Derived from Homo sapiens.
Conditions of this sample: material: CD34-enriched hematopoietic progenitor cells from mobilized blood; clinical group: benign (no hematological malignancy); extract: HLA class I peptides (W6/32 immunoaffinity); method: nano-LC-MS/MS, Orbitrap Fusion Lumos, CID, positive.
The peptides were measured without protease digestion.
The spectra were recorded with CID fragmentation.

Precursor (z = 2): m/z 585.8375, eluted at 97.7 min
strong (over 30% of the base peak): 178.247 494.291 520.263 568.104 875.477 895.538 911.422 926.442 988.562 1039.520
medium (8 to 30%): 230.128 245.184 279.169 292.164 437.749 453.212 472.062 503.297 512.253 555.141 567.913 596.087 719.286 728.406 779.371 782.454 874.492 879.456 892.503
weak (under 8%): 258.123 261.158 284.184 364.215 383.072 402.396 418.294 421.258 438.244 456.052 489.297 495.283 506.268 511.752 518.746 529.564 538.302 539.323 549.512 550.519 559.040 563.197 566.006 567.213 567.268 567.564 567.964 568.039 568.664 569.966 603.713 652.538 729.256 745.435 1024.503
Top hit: QFLSRLFLF (prob. 0.99)
Modifications: none | Calculated mass: 1169.6597 Da | Mass error: +0.6 ppm | Bonds covered: 6 of 8 | Source protein: E3 ubiquitin-protein ligase RNF185 (RNF185, Q96GF1) | Organism: Homo sapiens
Interpreted peaks:
279.169: y2+
539.323: y4+
782.454: y6+
895.538: y7+
745.435: b6+
892.503: b7+
503.297: b8++
261.158: y2-H2O+
258.123: b2-H2O+
728.406: b6-NH3+
364.215: b6-H2O++
874.492: b7-H2O+
875.477: b7-NH3+
437.749: b7-H2O++
438.244: b7-NH3++
988.562: b8-NH3+
494.291: b8-H2O++
Apparently also in the isolation window: KYPENFFLL, charge 2, m/z 585.81; its peaks: y2+ 245.184, b2+ 292.164, b6+ 779.371, y7+ 879.456, b7+ 926.442, b8+ 1039.520